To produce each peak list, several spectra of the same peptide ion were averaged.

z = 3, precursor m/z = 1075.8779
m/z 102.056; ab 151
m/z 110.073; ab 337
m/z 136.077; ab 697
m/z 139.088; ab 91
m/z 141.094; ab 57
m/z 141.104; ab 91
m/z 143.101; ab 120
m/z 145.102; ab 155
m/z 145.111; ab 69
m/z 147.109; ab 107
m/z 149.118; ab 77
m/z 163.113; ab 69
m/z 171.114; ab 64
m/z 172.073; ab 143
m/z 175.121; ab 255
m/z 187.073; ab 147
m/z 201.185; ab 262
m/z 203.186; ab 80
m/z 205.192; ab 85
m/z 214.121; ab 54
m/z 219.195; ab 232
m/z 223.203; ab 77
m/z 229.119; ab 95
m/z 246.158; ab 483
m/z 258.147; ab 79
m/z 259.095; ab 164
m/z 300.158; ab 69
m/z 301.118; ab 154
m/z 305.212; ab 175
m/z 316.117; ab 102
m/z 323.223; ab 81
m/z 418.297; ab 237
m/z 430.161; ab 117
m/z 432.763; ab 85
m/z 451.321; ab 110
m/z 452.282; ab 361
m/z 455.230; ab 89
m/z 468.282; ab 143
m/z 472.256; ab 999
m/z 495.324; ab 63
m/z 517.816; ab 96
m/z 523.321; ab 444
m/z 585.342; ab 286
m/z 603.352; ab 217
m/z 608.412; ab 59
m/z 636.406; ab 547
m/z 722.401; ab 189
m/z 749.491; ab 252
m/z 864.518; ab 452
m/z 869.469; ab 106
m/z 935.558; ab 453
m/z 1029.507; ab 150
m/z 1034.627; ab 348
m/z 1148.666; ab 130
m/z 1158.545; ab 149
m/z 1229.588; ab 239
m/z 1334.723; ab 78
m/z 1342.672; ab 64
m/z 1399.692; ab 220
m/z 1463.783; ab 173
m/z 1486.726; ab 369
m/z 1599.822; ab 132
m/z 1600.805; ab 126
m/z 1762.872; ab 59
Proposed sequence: (itraq8)-FAIIDAVNGEEYLSGLAEC(cam)FHLPEAR
ID confidence: 99%
Explained intensity: 79%; Protein match: Acetate kinase (ackA, P0A6A3); Position in protein: 18-43; Residues the ladder does not order: G9-E10, P23-E24
Fragment ions:
ion	m/z
imm E	102.056
imm H	110.073
imm Y	136.077
internal-AV	171.114
internal-NG	172.073
y1	175.121
internal-DA	187.073
internal-VN	214.121
internal-ID	229.119
y2	246.158
internal-LSG	258.147
internal-EE	259.095
internal-IDA	300.158
internal-NGE	301.118
cleaved tag	305.212
internal-GEE	316.117
internal-NGEE	430.161
b1	452.282
y4-17	455.230
y4	472.256
a2	495.324
b2	523.321
y5	585.342
a3	608.412
b3	636.406
y6	722.401
b4	749.491
b5	864.518
y7	869.469
b6	935.558
y8	1029.507
b7	1034.627
b8	1148.666
y9	1158.545
y10	1229.588
b10	1334.723
y11	1342.672
y12	1399.692
b11	1463.783
y13	1486.726
y14	1599.822
y14+i	1600.805
y15	1762.872

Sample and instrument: Sample species: Escherichia coli. Fragmentation technique: HCD.